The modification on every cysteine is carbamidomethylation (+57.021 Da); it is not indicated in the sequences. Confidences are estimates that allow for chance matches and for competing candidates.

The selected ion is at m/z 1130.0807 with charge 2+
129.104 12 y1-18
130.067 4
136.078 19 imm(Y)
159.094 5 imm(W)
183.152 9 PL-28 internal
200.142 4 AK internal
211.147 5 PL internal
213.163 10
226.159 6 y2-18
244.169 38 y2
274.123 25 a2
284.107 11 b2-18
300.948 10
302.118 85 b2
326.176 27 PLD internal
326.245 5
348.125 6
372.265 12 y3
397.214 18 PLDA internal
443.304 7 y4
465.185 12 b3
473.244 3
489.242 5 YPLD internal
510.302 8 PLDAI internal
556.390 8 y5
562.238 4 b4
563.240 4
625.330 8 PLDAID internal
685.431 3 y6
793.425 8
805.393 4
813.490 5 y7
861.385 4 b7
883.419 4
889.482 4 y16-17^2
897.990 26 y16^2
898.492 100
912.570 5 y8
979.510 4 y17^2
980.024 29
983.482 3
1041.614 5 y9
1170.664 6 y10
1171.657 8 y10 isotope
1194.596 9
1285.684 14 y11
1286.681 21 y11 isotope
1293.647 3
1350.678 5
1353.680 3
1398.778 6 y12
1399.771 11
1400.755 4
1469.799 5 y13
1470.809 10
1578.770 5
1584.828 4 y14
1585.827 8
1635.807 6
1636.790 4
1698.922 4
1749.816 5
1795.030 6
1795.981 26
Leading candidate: DWYPLDAIDEEVQELAKPK
Estimated confidence: 99%
PTMs: none
Molecular formula: C103H155N23O34
Precursor error: +16.0 ppm
Intensity explained: 60%
Protein match: Probable DNA-directed RNA polymerase subunit delta (rpoE, A0A1D2LST6)
Protein positions: 80-98
Species: Brochothrix thermosphacta
Stretches of unproven order: D1-W2, P18-K19

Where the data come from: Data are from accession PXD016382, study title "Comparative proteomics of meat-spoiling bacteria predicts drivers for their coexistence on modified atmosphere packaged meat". Sample conditions: material: bacterial cells; medium: meat simulation medium; time: exponential growth phase. The protease used was trypsin. MS2 spectra: HCD, acquired on Q Exactive HF-X.